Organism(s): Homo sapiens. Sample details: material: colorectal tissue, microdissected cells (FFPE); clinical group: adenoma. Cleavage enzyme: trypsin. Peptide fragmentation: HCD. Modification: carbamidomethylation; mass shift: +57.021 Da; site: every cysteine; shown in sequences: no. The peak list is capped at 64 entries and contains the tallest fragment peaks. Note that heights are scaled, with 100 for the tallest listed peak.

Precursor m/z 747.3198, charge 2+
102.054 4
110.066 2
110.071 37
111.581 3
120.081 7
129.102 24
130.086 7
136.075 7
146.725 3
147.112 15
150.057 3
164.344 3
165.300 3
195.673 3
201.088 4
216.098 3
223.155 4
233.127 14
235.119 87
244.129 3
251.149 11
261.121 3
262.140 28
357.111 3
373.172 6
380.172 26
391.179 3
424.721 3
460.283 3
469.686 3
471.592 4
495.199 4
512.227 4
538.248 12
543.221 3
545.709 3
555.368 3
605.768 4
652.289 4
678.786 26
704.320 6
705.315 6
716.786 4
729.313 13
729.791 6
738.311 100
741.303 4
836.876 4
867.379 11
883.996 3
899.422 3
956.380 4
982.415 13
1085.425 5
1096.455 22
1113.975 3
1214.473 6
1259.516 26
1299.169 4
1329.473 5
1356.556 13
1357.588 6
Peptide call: HPYNN[+0.9840]NTNFEDK (highly likely, 90%)
Molecular formula: C64H88N18O24
Monoisotopic mass: 1492.6219 Da
Matched intensity: 81%
Species: Homo sapiens
Neutral mass: 1492.625 Da
Residues the ladder does not order: none
Fragment annotation: 102.054 -> immonium E, 110.071 -> immonium H, 120.081 -> immonium F, 129.102 -> y_1-H2O, 130.086 -> y_1-NH3, 136.075 -> immonium Y, 147.112 -> y_1, 216.098 -> NT internal, 233.127 -> PY-CO internal, 235.119 -> b_2, 244.129 -> y_2-H2O, 261.121 -> PY internal, 262.140 -> y_2, 373.172 -> y_3-H2O, 380.172 -> b_3-H2O, 391.179 -> y_3, 469.686 -> b_8-H2O^2, 495.199 -> b_4-NH3, 512.227 -> b_4, 538.248 -> y_4, 543.221 -> b_9-H2O^2, 652.289 -> y_5, 678.786 -> y_11^2, 738.311 -> precursor-H2O^2, 741.303 -> b_6, 867.379 -> y_7, 956.380 -> b_8, 982.415 -> y_8, 1085.425 -> b_9-H2O, 1096.455 -> y_9, 1214.473 -> b_10-H2O, 1259.516 -> y_10, 1356.556 -> y_11